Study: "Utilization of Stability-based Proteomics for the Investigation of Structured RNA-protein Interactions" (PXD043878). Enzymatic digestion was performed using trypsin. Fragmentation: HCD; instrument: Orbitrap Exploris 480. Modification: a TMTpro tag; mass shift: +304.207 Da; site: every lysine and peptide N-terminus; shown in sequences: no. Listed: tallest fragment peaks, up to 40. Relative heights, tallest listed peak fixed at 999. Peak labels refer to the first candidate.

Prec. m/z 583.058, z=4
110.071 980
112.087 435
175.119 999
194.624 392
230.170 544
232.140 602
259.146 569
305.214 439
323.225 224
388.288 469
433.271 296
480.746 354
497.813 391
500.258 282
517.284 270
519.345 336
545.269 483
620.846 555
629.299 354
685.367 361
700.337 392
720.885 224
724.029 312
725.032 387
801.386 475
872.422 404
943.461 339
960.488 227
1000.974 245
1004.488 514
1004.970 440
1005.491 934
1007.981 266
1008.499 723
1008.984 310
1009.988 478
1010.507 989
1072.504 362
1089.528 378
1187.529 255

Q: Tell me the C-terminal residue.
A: Arginine, written R.

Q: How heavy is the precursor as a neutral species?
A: Evaluating 4 × (m/z − 1.00728) gives 2328.203 Da.

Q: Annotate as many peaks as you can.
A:
175.119,y1+ +R
232.140,y2+ +G
194.624,y3++ +R
517.284,y4+ +E
259.146,y4++
960.488,y9+
480.746,y9++
1089.528,y10+ +E
545.269,y10++
433.271,b1+ +Q
497.813,b3++ +KE
620.846,b5++ +MD
685.367,b6++ +E
720.885,b7++ +A
500.258,y4-NH3+
629.299,y5-NH3+
700.337,y6-NH3+
801.386,y7-NH3+
872.422,y8-NH3+
943.461,y9-NH3+
1072.504,y10-NH3+
1187.529,y11-NH3+
112.087,immonium R-NH3
305.214,whole tag

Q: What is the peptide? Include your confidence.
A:
1. QKEMDEAATAEERGR, high

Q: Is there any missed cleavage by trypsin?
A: Missed after K2 and R13; count 2.

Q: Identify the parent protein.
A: Eukaryotic translation initiation factor 4 gamma 1 (EIF4G1, Q04637), residues 865 to 879.